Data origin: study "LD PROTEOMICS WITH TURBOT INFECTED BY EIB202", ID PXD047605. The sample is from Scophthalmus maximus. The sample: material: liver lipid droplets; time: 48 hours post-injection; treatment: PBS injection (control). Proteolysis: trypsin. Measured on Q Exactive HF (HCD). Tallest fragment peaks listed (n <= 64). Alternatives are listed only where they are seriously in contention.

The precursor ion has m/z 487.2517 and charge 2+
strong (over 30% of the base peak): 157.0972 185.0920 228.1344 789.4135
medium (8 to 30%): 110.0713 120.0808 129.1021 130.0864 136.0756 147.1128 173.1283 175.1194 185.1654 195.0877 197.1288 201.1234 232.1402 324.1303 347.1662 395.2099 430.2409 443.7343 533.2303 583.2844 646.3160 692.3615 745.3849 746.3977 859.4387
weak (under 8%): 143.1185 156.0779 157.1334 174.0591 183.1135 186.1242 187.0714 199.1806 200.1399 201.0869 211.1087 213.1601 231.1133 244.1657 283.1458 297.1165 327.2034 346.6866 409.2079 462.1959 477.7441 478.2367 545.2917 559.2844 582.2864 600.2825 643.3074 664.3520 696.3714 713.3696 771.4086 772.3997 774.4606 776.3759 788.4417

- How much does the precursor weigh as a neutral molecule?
  972.489 Da, from (m/z − 1.00728) × 2.

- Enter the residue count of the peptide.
  A total of 9 residues.

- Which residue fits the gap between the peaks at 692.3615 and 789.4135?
  The interval measures 97.0520 and matches proline (P), residue mass 97.0528.

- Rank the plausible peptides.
  #1 SPPPVDFSK - 99%

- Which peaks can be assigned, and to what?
  147.1128 is y1 | 692.3615 is y6 | 346.6866 is y6²⁺ | 789.4135 is y7 | 395.2099 is y7²⁺ | 443.7343 is y8²⁺ | 185.0920 is b2 | 129.1021 is y1-H2O | 130.0864 is y1-NH3 | 771.4086 is y7-H2O | 157.0972 is a2 | 197.1288 is int. PV | 409.2079 is int. PPVD | 643.3074 is int. PPVDFS | 120.0808 is F immonium

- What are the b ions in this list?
  b2.

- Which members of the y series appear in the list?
  y1, y6, y7 and y8.